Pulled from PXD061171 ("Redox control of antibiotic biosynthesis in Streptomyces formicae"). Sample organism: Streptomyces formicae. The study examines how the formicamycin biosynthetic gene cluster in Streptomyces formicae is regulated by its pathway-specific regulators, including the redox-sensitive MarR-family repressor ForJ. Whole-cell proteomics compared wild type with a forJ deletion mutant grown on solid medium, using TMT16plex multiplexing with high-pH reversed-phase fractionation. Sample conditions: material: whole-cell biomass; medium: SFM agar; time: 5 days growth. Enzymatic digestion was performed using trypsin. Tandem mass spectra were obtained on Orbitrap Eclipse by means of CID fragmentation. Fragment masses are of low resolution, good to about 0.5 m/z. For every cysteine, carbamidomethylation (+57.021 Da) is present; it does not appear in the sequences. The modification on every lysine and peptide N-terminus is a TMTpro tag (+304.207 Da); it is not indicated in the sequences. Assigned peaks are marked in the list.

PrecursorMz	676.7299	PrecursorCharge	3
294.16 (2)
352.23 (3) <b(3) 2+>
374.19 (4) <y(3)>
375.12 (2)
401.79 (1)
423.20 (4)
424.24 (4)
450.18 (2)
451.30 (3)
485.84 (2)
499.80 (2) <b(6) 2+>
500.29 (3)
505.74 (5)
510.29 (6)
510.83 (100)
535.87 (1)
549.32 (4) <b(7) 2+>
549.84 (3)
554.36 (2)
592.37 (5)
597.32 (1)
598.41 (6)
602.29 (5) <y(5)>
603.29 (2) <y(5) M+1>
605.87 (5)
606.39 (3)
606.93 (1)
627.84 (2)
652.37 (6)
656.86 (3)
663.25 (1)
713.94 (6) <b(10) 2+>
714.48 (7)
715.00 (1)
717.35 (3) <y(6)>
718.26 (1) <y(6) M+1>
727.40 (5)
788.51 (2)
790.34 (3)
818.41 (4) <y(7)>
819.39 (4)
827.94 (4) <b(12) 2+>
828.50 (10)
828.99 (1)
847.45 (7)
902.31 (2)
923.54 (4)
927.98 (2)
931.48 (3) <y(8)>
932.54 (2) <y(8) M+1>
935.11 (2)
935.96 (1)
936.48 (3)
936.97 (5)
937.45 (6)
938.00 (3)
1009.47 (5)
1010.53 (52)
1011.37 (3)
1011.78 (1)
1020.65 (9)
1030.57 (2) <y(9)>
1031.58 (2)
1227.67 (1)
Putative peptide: RLEVPVVLTDIDQAR [fairly high]
Precursor error: -1.0 ppm
Backbone bonds with an ion: 7 of 14
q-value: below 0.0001
Source protein: Enoyl-CoA hydratase / 3-hydroxyacyl-CoA dehydrogenase / 3-hydroxybutyryl-CoA epimerase (KY5_6197c, A0A291QIE8)
Measured neutral mass: 2027.168 Da
Residues whose order the peaks leave open: R1-E3, V4-V6, I11-D12, Q13-R15